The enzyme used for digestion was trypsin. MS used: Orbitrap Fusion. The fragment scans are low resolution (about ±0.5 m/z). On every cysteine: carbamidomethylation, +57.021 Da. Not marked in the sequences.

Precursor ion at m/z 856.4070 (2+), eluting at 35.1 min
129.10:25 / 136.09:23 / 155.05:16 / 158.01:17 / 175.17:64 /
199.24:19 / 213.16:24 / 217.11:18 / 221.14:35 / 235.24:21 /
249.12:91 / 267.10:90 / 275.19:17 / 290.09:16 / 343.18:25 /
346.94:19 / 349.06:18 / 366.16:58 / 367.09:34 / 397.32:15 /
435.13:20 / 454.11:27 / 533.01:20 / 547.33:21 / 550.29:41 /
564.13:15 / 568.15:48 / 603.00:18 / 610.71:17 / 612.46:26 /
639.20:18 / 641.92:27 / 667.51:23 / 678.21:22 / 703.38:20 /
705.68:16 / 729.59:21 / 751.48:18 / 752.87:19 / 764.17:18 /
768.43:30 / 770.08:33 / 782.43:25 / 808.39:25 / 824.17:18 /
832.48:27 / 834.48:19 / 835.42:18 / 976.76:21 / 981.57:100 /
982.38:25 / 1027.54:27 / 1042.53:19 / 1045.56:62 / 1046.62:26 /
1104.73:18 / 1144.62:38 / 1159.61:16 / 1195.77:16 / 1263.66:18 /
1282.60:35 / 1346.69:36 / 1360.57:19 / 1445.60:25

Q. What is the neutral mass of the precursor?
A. The neutral mass is 1710.799 Da, from (m/z − 1.00728) × 2.

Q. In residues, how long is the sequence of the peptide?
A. 16 residues long.

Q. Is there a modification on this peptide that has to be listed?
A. Yes. Mods: oxidation on M9.

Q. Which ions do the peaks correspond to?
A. 175.17 y1+ +R; 290.09 y2+ +D; 835.42 y8+; 1045.56 y10+ +PI; 1144.62 y11+ +V; 1346.69 y13+ +SD; 1445.60 y14+ +V; 267.10 b2+ +EH; 366.16 b3+ +V; 568.15 b5+ +SD; 158.01 y1-NH3+; 1027.54 y10-H2O+; 249.12 b2-H2O+; 435.13 b4-H2O+; 550.29 b5-H2O+; 1046.62 y10+ iso1

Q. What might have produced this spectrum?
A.
- EHVSDVPIM[Oxidation]VAGNGDR (confidence 0.99)

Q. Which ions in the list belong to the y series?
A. y1, y2, y8, y10, y11, y13 and y14.

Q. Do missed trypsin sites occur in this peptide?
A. It has none.

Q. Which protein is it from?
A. Luciferase-like domain-containing protein (MSMEG_5592, A0R3T9), residues 132 to 147; number of other genes with the same peptide: 1.